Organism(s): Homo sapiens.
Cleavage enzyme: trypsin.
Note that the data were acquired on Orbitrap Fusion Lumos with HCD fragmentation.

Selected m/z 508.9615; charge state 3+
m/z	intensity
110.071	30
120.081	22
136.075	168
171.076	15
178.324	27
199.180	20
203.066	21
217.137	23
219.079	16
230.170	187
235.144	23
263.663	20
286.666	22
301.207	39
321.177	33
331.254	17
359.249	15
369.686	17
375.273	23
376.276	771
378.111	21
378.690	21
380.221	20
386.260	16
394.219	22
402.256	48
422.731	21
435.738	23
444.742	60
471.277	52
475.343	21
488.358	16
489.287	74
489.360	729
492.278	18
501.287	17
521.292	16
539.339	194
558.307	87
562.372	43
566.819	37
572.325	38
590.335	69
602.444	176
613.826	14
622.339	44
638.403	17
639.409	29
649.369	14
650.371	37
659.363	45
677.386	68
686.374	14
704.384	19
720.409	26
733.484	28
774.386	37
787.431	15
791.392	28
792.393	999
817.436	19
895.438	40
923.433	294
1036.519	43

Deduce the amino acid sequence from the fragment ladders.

The neutral mass is 1523.863 Da for the 3+ precursor at m/z 508.9615.

The y ions, taken from the C-terminus, build up from water plus a proton (19.018):
y1 376.276: +357.258 = K(+229.16)
y2 489.360: +113.084 = L/I
y3 602.444: +113.084 = L/I
y4 733.484: +131.040 = M
How far from the last y ion to MH+? 791.39 = a gap that this step does not resolve

The b-ion series, read from the N-terminus, with a start of 1.007 (one proton):
b1 301.207: +300.200 = A with the terminal +229.16
b2 402.256: +101.049 = T
b3 489.287: +87.031 = S
b4 590.335: +101.048 = T
b6 792.393: +202.058 = a gap that may be A + M, or D + S (this step gives no order)
b7 923.433: +131.040 = M
b8 1036.519: +113.086 = L/I
Last b -> MH+ - H2O (whole peptide): 470.34 = a gap that may be K(+229.16) + L/I (this step gives no order)

These steps get as far as [TMT6plex]-ATST<gap 202.058>MLLK[TMT6plex], leaving the gaps open. L is written for L/I.

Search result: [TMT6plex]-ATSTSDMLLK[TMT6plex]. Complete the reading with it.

SD accounts for the 202.058 gap (calc. 202.059).
The whole peptide comes to 1523.863 Da, against 1523.863 measured.

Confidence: 0.99
Fragment annotation:
ion	m/z
y1	376.276
y2	489.360
y3	602.444
y4	733.484
b1	301.207
b2	402.256
b3	489.287
b4	590.335
b6	792.393
b7	923.433
b8	1036.519
y1-NH3	359.249
b3-H2O	471.277
b4-H2O	572.325
b5-H2O	659.363
b6-H2O	774.386
a7	895.438
int. SD	203.066
whole tag	230.170